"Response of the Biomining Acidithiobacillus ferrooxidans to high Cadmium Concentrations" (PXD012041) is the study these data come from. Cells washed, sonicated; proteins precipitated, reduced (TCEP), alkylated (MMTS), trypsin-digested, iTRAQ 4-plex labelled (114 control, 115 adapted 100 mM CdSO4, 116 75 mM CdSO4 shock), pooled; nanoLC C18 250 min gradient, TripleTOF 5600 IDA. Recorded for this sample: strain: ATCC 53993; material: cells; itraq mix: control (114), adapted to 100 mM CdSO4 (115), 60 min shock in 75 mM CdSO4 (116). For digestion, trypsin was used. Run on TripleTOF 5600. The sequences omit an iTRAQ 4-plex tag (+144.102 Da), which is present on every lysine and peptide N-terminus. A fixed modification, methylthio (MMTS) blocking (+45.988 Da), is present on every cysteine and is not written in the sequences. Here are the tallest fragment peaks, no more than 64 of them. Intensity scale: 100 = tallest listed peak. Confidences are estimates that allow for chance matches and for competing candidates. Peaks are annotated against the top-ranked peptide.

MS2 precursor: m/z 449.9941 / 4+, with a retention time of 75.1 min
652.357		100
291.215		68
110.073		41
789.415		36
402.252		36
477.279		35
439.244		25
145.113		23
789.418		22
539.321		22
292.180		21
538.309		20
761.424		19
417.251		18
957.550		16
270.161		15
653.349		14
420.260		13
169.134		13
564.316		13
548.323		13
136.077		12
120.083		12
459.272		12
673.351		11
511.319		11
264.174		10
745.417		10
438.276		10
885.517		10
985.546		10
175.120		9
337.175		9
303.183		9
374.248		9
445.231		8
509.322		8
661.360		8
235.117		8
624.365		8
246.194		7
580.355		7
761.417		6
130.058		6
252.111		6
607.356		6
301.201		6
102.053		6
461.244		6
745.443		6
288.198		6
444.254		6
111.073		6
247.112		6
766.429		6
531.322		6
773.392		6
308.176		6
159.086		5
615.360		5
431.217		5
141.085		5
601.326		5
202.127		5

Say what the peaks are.
291.215 y1 +K
420.260 y2 +E
477.279 y3 +G
548.323 y4 +A
292.180 b1 +F
439.244 b2 +F
538.309 b3 +V
652.357 b4 +N
789.415 b5 +H
985.546 b7 +PV
402.252 y2-18
459.272 y3-18
624.365 a4
761.424 a5
235.117 internal HP
252.111 internal NH
110.073 immonium H
120.083 immonium F
136.077 immonium Y

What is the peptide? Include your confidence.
{"FFVNHPVYTAGEK": 0.99}